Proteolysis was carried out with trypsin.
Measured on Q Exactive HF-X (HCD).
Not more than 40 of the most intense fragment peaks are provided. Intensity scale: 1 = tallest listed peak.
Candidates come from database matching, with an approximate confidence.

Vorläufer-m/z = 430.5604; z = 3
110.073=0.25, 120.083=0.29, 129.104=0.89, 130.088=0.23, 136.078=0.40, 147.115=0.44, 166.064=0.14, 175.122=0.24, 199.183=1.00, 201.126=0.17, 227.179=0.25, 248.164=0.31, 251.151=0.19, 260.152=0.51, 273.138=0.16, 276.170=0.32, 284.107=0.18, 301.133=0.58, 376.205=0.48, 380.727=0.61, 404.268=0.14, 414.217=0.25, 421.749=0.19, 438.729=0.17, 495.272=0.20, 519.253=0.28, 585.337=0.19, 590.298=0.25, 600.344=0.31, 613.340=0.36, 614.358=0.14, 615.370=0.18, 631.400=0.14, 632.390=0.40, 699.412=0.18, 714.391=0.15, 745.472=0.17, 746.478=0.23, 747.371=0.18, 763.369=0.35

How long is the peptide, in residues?
The peptide has 10 residues.

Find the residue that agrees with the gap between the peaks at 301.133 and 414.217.
With a residue mass of 113.084, leucine or isoleucine (L/I) matches the gap of 113.084.

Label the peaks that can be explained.
175.122 [y_1], 276.170 [y_2], 404.268 [y_3], 260.152 [y_4++], 763.369 [y_6], 438.729 [y_7++], 495.272 [y_8++], 376.205 [y_9+++], 301.133 [b_2], 414.217 [b_3], 273.138 [a_2], 110.073 [imm H], 136.078 [imm Y]

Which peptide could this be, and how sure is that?
YHLIEDDKTR
P(correct): 99%